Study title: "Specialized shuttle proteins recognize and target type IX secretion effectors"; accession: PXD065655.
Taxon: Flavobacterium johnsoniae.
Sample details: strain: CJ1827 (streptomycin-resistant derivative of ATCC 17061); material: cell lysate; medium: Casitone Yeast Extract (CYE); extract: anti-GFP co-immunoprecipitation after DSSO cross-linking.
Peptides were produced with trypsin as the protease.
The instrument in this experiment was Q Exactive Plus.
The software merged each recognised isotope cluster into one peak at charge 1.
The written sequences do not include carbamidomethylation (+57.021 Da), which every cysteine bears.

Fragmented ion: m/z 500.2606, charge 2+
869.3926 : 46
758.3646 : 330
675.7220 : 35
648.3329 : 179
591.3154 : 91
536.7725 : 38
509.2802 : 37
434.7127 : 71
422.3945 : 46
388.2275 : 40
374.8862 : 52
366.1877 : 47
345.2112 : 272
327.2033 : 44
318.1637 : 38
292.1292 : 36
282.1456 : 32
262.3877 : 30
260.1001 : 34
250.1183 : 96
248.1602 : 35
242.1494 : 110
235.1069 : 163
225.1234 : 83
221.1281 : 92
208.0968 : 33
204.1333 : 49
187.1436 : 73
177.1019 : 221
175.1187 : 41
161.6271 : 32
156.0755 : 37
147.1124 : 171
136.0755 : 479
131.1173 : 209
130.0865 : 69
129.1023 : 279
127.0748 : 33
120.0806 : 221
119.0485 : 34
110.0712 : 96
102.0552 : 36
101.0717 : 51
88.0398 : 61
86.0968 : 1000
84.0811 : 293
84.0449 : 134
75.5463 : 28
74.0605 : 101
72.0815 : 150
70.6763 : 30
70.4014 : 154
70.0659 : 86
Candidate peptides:
- LQYSYPTK, fairly high, 90%
Molecular formula: C47H70N10O14; Calculated mass: 998.5073 Da; Precursor error: -0.6 ppm; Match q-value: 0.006; Protein's organism: Flavobacterium johnsoniae; Neutral mass: 998.507 Da; Order taken from the database: L1-Q2, Y3-Y5
Peak identities:
70.07  immonium P
74.06  immonium T
84.04  immonium Q-NH3
84.08  immonium K-NH3
86.10  immonium L/I
101.07  immonium Q
129.10  y1-H2O
130.09  y1-NH3
136.08  immonium Y
147.11  y1
225.12  b2-NH3
242.15  b2
248.16  y2
292.13  int(QY)
327.20  y3-H2O
345.21  y3
434.71  y7-H2O++
758.36  y6
869.39  y7-NH3